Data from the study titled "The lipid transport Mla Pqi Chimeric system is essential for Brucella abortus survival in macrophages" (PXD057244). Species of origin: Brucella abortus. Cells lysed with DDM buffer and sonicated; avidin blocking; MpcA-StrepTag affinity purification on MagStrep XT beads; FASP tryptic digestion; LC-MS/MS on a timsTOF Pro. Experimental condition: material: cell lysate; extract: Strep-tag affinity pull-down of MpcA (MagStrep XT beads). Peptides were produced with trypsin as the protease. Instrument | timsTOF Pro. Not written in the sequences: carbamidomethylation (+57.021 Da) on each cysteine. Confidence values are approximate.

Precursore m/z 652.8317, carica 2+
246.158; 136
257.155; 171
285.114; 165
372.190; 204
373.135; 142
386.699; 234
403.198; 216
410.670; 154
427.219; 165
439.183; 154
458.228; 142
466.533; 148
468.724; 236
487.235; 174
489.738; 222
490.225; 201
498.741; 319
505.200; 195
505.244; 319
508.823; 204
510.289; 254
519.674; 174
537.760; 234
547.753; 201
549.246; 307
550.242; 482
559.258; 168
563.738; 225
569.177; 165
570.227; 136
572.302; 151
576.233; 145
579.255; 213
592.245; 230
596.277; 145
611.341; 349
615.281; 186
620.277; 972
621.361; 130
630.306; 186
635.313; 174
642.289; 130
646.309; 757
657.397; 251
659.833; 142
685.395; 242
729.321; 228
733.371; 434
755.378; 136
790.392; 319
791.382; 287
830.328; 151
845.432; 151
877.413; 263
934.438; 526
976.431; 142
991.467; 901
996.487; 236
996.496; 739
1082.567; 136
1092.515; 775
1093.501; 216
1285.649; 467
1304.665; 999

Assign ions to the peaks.
246.16 = y2, 549.25 = y5, 620.28 = y6, 733.37 = y7, 790.39 = y8, 877.41 = y9, 934.44 = y10, 991.47 = y11, 1092.52 = y12, 572.30 = b7, 685.40 = b8, 386.70 = y8-H2O(2+), 487.24 = y11-H2O(2+), 537.76 = y12-H2O(2+), 657.40 = a8, 1304.67 = precursor

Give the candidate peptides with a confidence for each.
1. LVTGGSGLADGMAR | very strong